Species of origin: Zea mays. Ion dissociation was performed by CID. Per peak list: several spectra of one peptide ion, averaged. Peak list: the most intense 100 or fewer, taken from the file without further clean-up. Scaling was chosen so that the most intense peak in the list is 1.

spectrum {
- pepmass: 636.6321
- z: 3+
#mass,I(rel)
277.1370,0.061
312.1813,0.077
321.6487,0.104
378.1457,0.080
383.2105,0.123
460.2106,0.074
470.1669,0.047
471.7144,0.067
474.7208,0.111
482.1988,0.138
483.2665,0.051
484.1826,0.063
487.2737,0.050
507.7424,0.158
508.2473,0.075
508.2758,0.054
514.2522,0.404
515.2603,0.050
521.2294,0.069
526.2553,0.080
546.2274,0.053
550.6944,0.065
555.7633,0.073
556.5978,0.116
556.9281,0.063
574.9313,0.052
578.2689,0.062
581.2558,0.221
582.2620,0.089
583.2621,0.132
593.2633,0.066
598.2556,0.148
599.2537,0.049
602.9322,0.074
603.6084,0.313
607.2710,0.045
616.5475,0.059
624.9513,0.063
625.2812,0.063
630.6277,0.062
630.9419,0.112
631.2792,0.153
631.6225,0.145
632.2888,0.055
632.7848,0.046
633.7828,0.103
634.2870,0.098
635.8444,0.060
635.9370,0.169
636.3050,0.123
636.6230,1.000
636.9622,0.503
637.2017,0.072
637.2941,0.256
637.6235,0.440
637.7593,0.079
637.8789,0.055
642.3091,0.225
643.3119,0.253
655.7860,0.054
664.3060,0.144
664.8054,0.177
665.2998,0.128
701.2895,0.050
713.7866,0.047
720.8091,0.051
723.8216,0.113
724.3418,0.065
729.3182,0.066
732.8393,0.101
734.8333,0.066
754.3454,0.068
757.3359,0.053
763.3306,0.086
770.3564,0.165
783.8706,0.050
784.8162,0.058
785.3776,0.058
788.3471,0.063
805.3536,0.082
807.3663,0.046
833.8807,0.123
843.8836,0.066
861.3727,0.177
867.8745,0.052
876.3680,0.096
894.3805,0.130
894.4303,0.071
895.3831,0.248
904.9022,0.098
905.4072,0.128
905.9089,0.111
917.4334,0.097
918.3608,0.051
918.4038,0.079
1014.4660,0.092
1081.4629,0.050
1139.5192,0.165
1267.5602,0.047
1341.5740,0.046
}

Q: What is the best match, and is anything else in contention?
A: VSEQHPDTPFQQMAHR (prob. 99%)

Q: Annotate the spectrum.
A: [(312.18, "y2"), (383.21, "y3"), (514.25, "y4"), (642.31, "y5"), (321.65, "y5 2+"), (770.36, "y6"), (917.43, "y7"), (1014.47, "y8"), (507.74, "y8 2+"), (664.31, "y11 2+"), (732.84, "y12 2+"), (861.37, "y14 2+"), (904.90, "y15 2+"), (603.61, "y15 3+"), (581.26, "b5"), (894.38, "b8"), (633.78, "b11 2+"), (763.33, "b13 2+"), (607.27, "y10-NH3 2+"), (655.79, "y11-NH3 2+"), (723.82, "y12-H2O 2+"), (724.34, "y12-NH3 2+"), (788.35, "y13-NH3 2+"), (876.37, "b8-H2O"), (754.35, "b13-H2O 2+"), (630.63, "precursor-H2O 3+"), (630.94, "precursor-NH3 3+"), (636.62, "precursor 3+"), (482.20, "internal SEQH"), (508.25, "y8 2+ M+1"), (515.26, "y4 M+1"), (582.26, "b5 M+1"), (631.28, "precursor-NH3 3+ M+1"), (631.62, "precursor-NH3 3+ M+2"), (634.29, "b11 2+ M+1"), (636.96, "precursor 3+ M+1"), (637.29, "precursor 3+ M+2"), (637.62, "precursor 3+ M+3"), (664.81, "y11 2+ M+1"), (665.30, "y11 2+ M+2"), (905.41, "y15 2+ M+1"), (905.91, "y15 2+ M+2")]